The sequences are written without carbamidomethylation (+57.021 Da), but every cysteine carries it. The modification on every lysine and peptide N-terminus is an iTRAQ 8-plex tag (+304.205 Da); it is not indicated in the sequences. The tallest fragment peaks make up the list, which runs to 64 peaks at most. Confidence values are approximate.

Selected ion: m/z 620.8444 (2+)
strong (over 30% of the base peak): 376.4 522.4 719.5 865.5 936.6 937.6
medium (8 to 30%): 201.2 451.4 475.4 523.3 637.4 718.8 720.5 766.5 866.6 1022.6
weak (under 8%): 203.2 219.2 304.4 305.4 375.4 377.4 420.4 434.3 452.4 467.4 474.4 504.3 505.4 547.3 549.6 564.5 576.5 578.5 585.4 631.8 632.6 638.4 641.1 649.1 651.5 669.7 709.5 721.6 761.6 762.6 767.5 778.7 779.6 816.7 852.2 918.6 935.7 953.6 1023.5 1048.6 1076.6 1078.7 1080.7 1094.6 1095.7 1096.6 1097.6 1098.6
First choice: AVEDFSLR, probability 99%
Modifications: only the fixed ones
Chemical formula: C48[13C]7H89N14[15N]O17
Calculated monoisotopic mass: 1239.6766 Da
Matched intensity: 52%
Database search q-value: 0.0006
Measured neutral mass: 1239.674 Da
Residues the ladder does not order: L7-R8
Identified fragments: y3 = 375.4, b1 = 376.4, b1 iso1 = 377.4, b2 = 475.4, y4-H2O = 504.3, y4-NH3 = 505.4, y4 = 522.4, y4 iso1 = 523.3, a3 = 576.5, y5 = 637.4, y5 iso1 = 638.4, b4 = 719.5, b4 iso1 = 720.5, y6 = 766.5, y6 iso1 = 767.5, y7 = 865.5, b5 = 866.6, b6-H2O = 935.7, b6 = 953.6, b7-H2O = 1048.6

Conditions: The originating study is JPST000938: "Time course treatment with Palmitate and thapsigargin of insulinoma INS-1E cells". The sample is from Rattus rattus. Conditions of this sample: material: INS-1E insulinoma cells; strain: INS-1E. The proteins underwent trypsin digestion. Mass spectrometer LTQ Orbitrap Velos, fragmentation CID. Low-resolution MS/MS; allow 0.5 m/z on fragment masses.